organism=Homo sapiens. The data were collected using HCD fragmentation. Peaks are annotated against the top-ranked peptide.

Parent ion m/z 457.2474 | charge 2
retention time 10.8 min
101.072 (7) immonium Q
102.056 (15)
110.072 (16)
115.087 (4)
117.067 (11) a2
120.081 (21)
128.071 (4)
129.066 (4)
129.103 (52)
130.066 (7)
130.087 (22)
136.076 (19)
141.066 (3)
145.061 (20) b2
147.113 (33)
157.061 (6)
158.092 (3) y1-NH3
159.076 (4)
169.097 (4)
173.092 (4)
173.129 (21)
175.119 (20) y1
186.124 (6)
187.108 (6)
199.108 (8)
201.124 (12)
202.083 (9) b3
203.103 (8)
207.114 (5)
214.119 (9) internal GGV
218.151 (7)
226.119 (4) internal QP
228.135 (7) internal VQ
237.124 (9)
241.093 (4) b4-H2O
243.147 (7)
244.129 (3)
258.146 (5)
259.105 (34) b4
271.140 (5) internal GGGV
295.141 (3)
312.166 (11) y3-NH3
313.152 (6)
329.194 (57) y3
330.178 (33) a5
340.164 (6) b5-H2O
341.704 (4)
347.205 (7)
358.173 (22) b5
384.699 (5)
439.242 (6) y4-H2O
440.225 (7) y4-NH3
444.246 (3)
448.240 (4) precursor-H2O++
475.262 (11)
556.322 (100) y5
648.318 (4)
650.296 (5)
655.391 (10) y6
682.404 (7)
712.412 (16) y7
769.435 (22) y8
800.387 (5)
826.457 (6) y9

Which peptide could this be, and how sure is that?
1. SGGGVVQPGR, very high

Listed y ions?
y1, y3, y5, y6, y7, y8 and y9.

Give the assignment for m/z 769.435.
The ion at m/z 769.435 is y8, corresponding to the last 8 residues (GGVVQPGR), charge 1+.